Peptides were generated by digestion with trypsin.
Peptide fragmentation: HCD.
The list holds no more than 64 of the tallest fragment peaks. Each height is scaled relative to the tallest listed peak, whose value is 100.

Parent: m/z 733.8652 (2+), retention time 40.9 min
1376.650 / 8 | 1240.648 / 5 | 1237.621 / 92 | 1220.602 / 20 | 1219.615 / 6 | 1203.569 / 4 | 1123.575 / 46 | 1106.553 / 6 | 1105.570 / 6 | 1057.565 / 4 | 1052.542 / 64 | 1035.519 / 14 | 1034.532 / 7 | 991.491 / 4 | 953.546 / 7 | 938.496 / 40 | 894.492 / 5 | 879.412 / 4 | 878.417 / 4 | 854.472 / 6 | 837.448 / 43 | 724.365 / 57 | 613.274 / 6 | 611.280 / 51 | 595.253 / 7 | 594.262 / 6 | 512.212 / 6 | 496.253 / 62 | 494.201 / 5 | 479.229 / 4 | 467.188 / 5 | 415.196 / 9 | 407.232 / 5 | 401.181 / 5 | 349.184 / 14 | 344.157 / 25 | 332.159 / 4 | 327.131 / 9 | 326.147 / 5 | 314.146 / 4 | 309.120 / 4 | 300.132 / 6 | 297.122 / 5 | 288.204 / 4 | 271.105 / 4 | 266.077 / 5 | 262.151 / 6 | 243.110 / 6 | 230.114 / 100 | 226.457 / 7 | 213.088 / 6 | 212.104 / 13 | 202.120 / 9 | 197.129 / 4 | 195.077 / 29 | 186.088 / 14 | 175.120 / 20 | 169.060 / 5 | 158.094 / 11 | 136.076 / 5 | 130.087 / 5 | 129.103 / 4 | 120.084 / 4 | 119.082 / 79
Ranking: no peptide assigned
Observed mass: 1465.716 Da